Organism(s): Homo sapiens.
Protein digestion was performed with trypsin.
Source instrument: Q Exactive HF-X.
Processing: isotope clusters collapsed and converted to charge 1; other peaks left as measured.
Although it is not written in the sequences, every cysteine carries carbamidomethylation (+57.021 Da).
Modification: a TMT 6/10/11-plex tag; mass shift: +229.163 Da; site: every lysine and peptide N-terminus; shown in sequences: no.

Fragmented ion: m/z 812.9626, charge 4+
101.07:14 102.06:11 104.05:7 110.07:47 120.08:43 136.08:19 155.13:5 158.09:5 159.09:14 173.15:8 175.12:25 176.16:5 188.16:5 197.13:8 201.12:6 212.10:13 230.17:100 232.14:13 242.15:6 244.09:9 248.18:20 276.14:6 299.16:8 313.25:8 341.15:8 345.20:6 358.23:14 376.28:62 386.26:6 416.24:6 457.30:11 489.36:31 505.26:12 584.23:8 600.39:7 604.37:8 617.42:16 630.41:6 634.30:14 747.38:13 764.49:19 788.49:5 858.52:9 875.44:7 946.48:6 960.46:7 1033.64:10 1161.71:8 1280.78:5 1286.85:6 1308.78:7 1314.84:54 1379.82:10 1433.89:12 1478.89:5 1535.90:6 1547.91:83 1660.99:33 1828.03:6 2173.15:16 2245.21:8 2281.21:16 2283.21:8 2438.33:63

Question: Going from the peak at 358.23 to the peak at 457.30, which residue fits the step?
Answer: A gap of 99.07 fits valine (V), residue mass 99.07.

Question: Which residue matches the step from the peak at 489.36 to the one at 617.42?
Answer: That is a gap of 128.06, so it matches glutamine (Q) (residue mass 128.06).

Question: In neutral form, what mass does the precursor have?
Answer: That works out to 3247.821 Da: (m/z − 1.00728) × 4.

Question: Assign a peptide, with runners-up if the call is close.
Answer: QVFLATWKDIPNENELQFQIK 99%

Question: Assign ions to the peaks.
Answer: y1 (376.28), y2 (489.36), y3 (617.42), y4 (764.49), b1 (358.23), b2 (457.30), b3 (604.37), b5 (788.49), b9 (1547.91), b10 (1660.99), y3-NH3 (600.39), internal PNE (341.15), internal PNENE (584.23), Imm-Q (101.07), Imm-E (102.06), Imm-F (120.08), Imm-W (159.09), intact tag (230.17)

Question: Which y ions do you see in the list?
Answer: y1, y2, y3 and y4.

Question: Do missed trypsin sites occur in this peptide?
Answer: 1, after K8.

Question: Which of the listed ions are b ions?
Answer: b1, b2, b3, b5, b9 and b10.

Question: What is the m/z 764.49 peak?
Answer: The ion at m/z 764.49 is y4, corresponding to the last 4 residues (FQIK), charge 1+.